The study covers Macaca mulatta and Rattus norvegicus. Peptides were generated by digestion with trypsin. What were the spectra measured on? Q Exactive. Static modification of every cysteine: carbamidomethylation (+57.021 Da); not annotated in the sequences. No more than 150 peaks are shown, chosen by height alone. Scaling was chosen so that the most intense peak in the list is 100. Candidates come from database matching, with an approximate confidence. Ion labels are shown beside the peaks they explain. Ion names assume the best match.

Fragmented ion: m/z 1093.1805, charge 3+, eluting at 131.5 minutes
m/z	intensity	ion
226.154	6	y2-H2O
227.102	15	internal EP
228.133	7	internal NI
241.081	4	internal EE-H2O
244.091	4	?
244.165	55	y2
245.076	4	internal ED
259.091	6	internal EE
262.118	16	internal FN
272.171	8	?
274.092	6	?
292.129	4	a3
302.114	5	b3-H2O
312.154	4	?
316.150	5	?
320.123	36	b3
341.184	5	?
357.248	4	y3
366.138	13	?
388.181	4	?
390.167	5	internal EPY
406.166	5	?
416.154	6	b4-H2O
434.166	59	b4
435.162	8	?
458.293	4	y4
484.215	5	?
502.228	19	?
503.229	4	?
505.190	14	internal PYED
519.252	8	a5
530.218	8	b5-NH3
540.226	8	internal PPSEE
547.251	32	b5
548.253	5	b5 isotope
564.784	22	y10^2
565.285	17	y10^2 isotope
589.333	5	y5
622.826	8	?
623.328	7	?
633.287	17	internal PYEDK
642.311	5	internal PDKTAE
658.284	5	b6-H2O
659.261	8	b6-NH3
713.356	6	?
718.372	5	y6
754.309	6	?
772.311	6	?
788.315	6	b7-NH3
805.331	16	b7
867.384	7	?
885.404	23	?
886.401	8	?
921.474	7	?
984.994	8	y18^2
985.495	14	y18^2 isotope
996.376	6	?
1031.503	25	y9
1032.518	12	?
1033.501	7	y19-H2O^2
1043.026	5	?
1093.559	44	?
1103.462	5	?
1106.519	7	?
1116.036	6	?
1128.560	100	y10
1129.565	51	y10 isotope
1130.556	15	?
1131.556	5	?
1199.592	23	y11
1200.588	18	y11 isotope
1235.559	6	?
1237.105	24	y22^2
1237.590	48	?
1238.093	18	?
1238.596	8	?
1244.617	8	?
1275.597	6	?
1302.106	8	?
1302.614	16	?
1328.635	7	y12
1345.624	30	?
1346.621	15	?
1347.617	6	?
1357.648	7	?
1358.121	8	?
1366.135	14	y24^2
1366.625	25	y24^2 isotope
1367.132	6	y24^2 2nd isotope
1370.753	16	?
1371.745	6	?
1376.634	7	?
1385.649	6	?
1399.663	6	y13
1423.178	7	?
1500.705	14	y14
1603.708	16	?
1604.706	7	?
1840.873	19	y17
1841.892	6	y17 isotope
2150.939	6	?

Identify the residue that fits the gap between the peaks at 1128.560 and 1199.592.
Taking the difference yields 71.032, in agreement with alanine (A), residue mass 71.037.

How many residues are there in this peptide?
Residue count: 29.

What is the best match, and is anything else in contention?
DGFNIEEPYEDKPDKTAEAPPSEEMTLPK (confidence 90%)